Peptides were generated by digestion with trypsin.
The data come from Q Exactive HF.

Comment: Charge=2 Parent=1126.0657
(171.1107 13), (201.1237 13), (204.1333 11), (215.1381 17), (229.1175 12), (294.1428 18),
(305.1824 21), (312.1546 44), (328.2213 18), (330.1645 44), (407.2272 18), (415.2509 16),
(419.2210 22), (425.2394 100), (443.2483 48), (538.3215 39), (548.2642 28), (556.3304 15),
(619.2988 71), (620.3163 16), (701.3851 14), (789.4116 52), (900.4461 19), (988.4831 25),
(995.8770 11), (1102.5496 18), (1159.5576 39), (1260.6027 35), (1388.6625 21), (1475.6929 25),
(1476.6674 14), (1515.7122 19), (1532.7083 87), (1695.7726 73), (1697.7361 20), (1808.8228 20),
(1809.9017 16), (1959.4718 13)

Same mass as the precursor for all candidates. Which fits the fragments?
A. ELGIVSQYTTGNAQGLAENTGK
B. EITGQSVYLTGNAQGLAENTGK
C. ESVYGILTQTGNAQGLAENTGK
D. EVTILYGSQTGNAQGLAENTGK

Option D: EVTILYGSQTGNAQGLAENTGK.

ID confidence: almost certain
Assignments:
- 171.1107: GL internal
- 201.1237: a2+
- 204.1333: y2+
- 215.1381: TI internal
- 229.1175: b2+
- 305.1824: y3+
- 312.1546: b3-H2O+
- 328.2213: TIL internal
- 330.1645: b3+
- 415.2509: a4+
- 419.2210: y4+
- 425.2394: b4-H2O+
- 443.2483: b4+
- 538.3215: b5-H2O+
- 548.2642: y5+
- 556.3304: b5+
- 619.2988: y6+
- 701.3851: b6-H2O+
- 789.4116: y8+
- 900.4461: y9-NH3+
- 988.4831: y10+
- 1102.5496: y11+
- 1159.5576: y12+
- 1260.6027: y13+
- 1388.6625: y14+
- 1475.6929: y15+
- 1515.7122: y16-NH3+
- 1532.7083: y16+
- 1695.7726: y17+